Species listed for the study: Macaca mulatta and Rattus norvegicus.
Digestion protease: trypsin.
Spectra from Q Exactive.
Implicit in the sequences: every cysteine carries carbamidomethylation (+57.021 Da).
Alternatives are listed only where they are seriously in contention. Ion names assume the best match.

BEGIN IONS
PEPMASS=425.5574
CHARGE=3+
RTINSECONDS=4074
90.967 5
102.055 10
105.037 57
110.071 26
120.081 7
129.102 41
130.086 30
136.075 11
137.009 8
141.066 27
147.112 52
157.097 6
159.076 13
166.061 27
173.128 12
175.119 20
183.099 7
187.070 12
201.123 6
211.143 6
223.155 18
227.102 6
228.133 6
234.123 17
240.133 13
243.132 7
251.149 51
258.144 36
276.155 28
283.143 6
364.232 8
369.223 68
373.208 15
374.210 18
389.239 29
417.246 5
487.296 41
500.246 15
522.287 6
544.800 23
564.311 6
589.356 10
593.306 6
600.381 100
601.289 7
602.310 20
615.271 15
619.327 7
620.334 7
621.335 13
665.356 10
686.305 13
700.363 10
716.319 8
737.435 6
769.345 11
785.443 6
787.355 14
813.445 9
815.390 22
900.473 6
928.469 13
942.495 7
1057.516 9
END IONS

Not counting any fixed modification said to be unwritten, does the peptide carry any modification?
Yes (deamidation on N2).

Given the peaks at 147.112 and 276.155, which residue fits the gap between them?
The residue matching the gap of 129.043 is glutamate (E), residue mass 129.043.

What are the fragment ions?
{"147.112": "y1 +K", "276.155": "y2 +E", "389.239": "y3 +I", "589.356": "y5 +TV", "544.800": "y9++", "602.310": "y10++ +N[Deamidated]", "187.070": "b2 +AN[Deamidated]", "686.305": "b6", "787.355": "b7 +T", "129.102": "y1-H2O", "130.086": "y1-NH3", "258.144": "y2-H2O", "593.306": "y10-H2O++", "769.345": "b7-H2O", "159.076": "a2", "500.246": "int(N[Deamidated]DRL)", "102.055": "immonium E"}

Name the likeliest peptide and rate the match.
AN[Deamidated]DRLDTVIEK (0.99)

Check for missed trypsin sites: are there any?
1, namely after R4.

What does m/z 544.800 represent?
For m/z 544.800, the assignment is y9++: the last 9 residues (DRLDTVIEK), charge 2+.

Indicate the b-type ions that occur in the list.
b2, b6 and b7.

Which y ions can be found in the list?
y1, y2, y3, y5, y9 and y10.